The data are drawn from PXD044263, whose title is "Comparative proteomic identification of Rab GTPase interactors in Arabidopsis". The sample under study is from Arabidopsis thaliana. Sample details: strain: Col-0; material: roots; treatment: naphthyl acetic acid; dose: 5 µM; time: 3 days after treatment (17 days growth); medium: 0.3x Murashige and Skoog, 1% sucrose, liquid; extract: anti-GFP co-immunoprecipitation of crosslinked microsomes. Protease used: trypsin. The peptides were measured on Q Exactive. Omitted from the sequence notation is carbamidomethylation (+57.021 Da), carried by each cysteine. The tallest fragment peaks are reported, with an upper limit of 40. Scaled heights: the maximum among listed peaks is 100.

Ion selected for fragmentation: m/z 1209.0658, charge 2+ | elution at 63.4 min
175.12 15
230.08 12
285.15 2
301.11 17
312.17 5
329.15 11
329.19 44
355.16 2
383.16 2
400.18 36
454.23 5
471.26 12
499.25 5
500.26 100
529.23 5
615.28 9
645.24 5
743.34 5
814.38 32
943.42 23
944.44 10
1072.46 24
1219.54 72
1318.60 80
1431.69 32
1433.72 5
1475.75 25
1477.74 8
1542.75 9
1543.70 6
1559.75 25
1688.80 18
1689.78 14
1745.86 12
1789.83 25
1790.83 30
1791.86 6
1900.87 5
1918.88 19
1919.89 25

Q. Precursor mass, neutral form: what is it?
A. By the relation M = (m/z − 1.00728) × 2, M is 2416.117 Da.

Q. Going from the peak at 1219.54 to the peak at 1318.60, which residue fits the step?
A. The step is 99.06; valine (V) has residue mass 99.07 and matches it.

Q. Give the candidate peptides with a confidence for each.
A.
#1 VANDVETEQIVFEEAQDGNPGR | very high, 99%

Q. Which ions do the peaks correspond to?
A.
* 500.26 = y5
* 1318.60 = y12
* 1219.54 = y11
* 329.19 = y3
* 400.18 = b4
* 1431.69 = y13
* 814.38 = y8
* 1790.83 = y16 M+1
* 1789.83 = y16
* 1559.75 = y14
* 1919.89 = y17 M+1
* 1072.46 = y10
* 943.42 = y9
* 1918.88 = y17
* 1688.80 = y15
* 301.11 = internal AND
* 175.12 = y1
* 230.08 = internal ND
* 471.26 = a5
* 329.15 = internal NDV
* 615.28 = y6
* 743.34 = y7
* 312.17 = y3-17
* 1900.87 = b17-17
* 499.25 = b5
* 383.16 = b4-17
* 285.15 = b3

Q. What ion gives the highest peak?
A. m/z: 500.26 | Ion: y5 | Description: the last 5 residues (GNPGR), charge 1+

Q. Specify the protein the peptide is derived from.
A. Phosphoinositide phosphatase SAC2 (SAC2, Q94A27), residues 265 to 286 (other genes whose proteins hold it: 2).

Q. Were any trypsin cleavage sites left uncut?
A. Zero.

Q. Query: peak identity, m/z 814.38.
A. At m/z 814.38 the ion is y8, which denotes the last 8 residues (AQDGNPGR), charge 1+.